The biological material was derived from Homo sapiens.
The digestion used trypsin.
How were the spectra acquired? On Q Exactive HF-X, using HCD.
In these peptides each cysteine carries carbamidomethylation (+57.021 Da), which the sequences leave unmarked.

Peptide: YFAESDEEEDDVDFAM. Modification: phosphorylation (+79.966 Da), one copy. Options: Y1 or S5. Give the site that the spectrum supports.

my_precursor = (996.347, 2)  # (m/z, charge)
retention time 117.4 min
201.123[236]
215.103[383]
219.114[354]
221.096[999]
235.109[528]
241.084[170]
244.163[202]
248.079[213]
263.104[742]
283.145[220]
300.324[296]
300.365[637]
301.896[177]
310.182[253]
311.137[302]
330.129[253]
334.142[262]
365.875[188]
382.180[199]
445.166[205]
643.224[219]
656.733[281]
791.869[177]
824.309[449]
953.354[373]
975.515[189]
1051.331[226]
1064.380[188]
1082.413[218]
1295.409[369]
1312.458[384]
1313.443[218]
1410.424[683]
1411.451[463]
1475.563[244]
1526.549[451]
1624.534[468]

The observation of b2 at 311.137 and b3 at 382.180 is consistent with S5 and inconsistent with Y1. The modification lies on S5, hence YFAES[+79.9663]DEEEDDVDFAM.

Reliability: firm
Annotated peaks: 215.10 is int. DV, 219.11 is int. FA, 221.10 is y2, 235.11 is int. DF-CO, 263.10 is int. DF, 283.15 is a2, 311.14 is b2, 330.13 is int. DDV, 334.14 is int. DFA, 382.18 is b3, 824.31 is b7-H3PO4, 953.35 is b8-H3PO4, 1051.33 is b8, 1082.41 is b9-H3PO4, 1295.41 is b10, 1312.46 is b11-H3PO4, 1410.42 is b11, 1526.55 is b13-H3PO4, 1624.53 is b13